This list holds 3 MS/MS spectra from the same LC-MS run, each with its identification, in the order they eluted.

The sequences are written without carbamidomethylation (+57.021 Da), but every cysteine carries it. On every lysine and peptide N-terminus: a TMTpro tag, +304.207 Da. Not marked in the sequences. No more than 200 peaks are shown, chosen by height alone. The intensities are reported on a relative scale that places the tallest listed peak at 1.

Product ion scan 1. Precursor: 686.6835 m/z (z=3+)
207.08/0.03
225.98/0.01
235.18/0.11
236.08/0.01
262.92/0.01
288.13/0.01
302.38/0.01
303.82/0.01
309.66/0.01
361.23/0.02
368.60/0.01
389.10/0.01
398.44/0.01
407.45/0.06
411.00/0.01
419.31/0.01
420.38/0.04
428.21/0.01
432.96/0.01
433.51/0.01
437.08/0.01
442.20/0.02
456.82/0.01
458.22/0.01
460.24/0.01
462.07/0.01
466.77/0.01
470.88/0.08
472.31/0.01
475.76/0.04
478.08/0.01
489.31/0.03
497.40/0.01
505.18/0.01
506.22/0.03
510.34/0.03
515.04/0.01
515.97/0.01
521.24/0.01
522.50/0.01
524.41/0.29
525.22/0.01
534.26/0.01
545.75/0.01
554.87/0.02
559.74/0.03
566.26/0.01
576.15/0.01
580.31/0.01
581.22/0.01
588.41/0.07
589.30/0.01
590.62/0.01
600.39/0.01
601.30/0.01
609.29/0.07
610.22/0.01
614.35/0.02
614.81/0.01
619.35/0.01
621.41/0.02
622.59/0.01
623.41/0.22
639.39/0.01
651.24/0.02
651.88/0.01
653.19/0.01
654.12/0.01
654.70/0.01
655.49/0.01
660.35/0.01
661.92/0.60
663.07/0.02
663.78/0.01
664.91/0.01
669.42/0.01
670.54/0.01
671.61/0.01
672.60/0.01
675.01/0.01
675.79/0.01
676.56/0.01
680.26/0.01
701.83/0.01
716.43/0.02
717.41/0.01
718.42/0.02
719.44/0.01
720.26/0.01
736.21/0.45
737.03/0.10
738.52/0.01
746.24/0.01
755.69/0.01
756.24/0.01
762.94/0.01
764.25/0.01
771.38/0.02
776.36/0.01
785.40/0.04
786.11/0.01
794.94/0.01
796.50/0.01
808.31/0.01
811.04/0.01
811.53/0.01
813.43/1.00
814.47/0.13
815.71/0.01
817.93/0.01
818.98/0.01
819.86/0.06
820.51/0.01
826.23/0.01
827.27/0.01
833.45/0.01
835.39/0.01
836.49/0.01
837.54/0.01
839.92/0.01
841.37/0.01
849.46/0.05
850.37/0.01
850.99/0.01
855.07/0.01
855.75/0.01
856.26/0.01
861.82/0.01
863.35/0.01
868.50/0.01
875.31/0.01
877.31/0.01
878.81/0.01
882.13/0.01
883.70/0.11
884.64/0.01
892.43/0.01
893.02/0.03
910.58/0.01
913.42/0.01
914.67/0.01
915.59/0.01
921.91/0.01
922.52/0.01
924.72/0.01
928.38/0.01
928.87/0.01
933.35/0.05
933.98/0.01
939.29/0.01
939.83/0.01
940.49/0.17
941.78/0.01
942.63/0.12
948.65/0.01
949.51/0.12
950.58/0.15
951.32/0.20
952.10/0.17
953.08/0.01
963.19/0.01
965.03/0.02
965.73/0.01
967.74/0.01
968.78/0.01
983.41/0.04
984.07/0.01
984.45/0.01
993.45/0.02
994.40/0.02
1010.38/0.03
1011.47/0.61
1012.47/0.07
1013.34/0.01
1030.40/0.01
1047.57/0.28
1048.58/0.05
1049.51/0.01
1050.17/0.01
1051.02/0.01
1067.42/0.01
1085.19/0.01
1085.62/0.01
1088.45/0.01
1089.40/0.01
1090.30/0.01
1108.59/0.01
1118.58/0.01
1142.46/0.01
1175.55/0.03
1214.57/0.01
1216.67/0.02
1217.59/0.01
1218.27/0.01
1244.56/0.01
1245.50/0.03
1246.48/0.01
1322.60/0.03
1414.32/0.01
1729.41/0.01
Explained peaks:
489.31	y4
716.43	y6 +QV
813.43	y7 +P
407.45	y7^2+
950.58	y8 +H
475.76	y8^2+
1047.57	y9 +P
524.41	y9^2+
559.74	y10^2+ +A
1175.55	y11 +G
1322.60	y12 +F
661.92	y12^2+
819.86	y15^2+ +NSD
420.38	b1 +D
940.49	b6
470.88	b6^2+
1011.47	b7 +A
1245.50	b9 +PH
623.41	b9^2+
736.21	b11^2+ +PQ
785.40	b12^2+ +V
849.46	b13^2+ +Q
893.02	b14^2+ +S
942.63	b15^2+ +V
718.42	b4-H2O
993.45	b7-H2O
983.41	a7
717.41	y6 M+1
719.44	b4-H2O M+1
814.47	y7 M+1
994.40	b7-H2O M+1
1012.47	b7 M+1
1048.58	y9 M+1
1246.48	b9 M+1
Plausible peptides:
* DNSDFGAPHPQVQSVR (secure)
Mods: only the fixed ones
Calculated monoisotopic mass: 2057.0251 Da
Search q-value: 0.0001
Protein's organism: Mus musculus
Precursor neutral mass: 2057.029 Da

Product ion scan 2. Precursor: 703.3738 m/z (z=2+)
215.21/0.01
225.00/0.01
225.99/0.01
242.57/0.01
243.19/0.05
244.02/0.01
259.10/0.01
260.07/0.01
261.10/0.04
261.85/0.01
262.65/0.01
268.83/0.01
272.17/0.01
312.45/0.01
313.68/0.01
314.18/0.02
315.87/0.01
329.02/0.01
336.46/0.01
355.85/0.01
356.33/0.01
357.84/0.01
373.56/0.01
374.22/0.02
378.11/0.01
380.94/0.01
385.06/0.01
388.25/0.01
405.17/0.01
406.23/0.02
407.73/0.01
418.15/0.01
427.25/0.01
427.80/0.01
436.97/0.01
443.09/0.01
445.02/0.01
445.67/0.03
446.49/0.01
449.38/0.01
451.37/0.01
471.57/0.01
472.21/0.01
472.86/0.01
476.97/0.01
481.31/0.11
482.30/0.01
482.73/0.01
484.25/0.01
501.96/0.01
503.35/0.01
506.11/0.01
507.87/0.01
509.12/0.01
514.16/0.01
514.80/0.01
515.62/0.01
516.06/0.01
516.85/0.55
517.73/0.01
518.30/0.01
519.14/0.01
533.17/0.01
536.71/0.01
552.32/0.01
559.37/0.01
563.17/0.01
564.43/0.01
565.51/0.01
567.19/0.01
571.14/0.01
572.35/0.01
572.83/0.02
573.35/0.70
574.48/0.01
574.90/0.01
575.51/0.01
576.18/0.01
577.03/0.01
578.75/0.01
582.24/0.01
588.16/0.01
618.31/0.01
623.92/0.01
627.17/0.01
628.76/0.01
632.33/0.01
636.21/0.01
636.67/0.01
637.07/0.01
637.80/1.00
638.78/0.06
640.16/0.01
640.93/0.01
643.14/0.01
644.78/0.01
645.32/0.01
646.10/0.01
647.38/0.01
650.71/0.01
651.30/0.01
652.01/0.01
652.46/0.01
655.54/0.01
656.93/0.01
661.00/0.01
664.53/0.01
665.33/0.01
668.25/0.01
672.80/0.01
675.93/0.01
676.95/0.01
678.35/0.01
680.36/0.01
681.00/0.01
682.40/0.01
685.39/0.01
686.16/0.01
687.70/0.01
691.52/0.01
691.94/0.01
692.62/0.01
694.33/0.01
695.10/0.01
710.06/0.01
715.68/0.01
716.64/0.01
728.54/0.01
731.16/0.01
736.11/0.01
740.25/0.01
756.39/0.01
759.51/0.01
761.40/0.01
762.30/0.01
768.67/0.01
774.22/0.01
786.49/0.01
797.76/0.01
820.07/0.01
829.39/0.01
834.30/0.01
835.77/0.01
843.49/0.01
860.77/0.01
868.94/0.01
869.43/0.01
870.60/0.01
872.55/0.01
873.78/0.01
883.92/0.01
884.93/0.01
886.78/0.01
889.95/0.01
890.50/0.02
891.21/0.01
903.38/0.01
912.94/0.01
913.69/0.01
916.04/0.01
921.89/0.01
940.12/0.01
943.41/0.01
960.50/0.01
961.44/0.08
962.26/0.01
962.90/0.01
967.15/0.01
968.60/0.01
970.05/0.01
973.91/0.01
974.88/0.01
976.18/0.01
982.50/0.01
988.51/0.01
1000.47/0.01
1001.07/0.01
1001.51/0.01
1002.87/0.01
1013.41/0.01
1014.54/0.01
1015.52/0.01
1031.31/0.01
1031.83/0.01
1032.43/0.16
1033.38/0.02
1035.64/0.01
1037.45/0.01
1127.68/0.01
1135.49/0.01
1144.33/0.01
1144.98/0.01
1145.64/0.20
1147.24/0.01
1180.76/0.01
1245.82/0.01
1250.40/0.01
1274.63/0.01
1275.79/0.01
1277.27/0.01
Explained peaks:
261.10	y2 +EL
374.22	y3 +L
890.50	b5
961.44	b6 +A
1032.43	b7 +A
1145.64	b8 +L
243.19	y2-H2O
962.26	b6 M+1
1033.38	b7 M+1
Plausible peptides:
* TPEEEAALEL (secure)
Mods: only the fixed ones
Calculated monoisotopic mass: 1404.7309 Da
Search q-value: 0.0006
Protein's organism: Mus musculus
Precursor neutral mass: 1404.733 Da

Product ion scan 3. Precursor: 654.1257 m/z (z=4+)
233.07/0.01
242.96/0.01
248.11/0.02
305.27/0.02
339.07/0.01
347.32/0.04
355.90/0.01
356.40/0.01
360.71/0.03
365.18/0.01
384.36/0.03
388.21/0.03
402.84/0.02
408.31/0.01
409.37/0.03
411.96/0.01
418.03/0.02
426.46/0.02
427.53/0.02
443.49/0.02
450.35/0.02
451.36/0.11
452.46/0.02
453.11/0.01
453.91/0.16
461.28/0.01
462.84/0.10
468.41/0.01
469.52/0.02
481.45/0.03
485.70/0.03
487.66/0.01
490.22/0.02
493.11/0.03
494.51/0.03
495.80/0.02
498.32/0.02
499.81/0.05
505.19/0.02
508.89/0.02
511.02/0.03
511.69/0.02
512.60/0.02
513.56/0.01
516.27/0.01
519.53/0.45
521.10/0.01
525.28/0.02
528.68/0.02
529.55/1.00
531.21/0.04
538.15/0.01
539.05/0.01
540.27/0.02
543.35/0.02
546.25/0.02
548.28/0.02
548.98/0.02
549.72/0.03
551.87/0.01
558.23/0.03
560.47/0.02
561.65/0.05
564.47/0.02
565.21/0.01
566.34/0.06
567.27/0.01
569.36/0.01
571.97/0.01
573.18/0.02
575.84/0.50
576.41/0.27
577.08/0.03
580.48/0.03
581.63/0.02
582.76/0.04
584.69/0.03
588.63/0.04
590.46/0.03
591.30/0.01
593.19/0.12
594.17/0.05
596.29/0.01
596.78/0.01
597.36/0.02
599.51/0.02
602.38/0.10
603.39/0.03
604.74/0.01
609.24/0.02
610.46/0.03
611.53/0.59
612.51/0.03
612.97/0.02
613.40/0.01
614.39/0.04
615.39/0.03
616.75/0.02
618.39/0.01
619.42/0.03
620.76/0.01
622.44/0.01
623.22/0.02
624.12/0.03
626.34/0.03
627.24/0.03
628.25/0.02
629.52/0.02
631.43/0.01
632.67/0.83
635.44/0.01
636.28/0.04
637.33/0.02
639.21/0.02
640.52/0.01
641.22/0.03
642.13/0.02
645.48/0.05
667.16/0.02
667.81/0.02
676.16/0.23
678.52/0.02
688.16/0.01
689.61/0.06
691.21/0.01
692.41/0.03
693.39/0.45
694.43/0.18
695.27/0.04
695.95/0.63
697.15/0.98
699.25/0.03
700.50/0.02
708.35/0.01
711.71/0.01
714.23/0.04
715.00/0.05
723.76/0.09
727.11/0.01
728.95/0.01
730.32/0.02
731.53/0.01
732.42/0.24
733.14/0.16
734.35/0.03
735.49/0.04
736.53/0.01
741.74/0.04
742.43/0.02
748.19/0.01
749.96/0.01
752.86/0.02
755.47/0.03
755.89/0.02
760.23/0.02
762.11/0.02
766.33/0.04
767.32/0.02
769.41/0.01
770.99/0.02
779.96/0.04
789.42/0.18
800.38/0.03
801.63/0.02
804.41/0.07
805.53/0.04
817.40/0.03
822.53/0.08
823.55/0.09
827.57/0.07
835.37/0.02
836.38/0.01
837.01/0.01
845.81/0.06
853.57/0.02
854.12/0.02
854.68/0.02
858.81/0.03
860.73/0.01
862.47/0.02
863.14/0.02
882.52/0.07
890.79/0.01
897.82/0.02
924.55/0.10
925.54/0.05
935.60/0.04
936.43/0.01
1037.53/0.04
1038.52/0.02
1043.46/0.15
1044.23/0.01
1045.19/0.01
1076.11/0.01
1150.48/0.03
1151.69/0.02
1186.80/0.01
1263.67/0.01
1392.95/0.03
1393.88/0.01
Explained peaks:
248.11	y2 +TQ
529.55	y5 +PPS
611.53	y8^2+ +PYK
676.16	y9^2+ +E
732.42	y10^2+ +L
789.42	y11^2+ +L
619.42	b3 +VNT
766.33	b4 +F
462.84	b6^2+ +SA
1037.53	b7 +L
519.53	b7^2+
575.84	b8^2+ +L
632.67	b9^2+ +L
1392.95	b10 +E
697.15	b10^2+
1043.46	b13^2+ +PYK
602.38	b3-NH3
723.76	y10-H2O^2+ or y10-NH3^2+
924.55	b6 or y14^2+
603.39	b3-NH3 M+1
767.32	b4 M+1
1038.52	b7 M+1
1393.88	b10 M+1
Plausible peptides:
* VNTFSALLLEPYKPPSTQ (secure)
Mods: only the fixed ones
Calculated monoisotopic mass: 2612.4711 Da
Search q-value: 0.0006
Protein's organism: Mus musculus
Precursor neutral mass: 2612.474 Da

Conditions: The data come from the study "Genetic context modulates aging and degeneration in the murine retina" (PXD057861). Sample: Mus musculus. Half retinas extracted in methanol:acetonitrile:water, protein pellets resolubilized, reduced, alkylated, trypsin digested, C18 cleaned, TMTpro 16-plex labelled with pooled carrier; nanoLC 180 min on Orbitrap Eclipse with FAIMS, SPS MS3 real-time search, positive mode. Sample details: material: retina; mixed conditions: nine mouse strains at 4, 12 and 18 months, both sexes, plus pooled carrier channel. The enzyme used for digestion was trypsin. Fragmentation was carried out by CID, with Orbitrap Eclipse as the instrument. Fragments were measured at unit resolution, so match them within 0.5 m/z.